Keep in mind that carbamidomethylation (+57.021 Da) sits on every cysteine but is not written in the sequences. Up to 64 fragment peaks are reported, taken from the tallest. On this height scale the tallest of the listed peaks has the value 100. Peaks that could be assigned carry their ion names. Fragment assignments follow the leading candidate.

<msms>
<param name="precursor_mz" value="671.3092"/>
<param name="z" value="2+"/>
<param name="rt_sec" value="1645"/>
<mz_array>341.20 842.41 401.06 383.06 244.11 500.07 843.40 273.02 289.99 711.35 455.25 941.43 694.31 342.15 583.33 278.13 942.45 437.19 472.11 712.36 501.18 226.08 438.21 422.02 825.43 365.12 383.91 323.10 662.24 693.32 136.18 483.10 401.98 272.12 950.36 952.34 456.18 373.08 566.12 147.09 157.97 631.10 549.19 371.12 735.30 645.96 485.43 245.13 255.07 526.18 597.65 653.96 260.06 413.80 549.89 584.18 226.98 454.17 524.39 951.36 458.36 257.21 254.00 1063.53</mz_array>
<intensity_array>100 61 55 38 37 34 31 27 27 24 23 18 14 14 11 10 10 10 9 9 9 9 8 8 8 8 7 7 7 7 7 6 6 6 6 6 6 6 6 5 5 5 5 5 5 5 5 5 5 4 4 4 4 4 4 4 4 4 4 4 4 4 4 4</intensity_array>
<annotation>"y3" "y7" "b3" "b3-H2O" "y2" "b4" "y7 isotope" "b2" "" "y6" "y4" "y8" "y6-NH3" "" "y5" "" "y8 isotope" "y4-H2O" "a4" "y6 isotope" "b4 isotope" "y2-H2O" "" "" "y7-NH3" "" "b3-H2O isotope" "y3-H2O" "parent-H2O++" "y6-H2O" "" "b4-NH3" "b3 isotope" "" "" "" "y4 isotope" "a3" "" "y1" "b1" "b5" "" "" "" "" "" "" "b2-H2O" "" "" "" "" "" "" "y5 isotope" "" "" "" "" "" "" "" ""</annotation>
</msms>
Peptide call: (+27.99)-EDQVMQQNPPK (probable, 85%)
PTMs: formylation on the N-terminus
Mass error: +0.6 ppm
Cleavages seen: 10 of 10
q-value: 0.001
Protein: Myosin-7 (MYH7, P12883)
Position in protein: 73-83
Protein's organism: Homo sapiens
Stretches of unproven order: none

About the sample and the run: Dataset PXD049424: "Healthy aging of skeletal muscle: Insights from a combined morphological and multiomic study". Species of origin: Homo sapiens. Recorded for this sample: material: skeletal muscle biopsy; clinical group: healthy (no neuromuscular disorder); extract: whole tissue protein lysate, tryptic digest. Digestion was done with trypsin. For these measurements the instrument was Orbitrap Fusion Lumos and fragmentation was done by HCD. Fragment masses are of low resolution, good to about 0.5 m/z.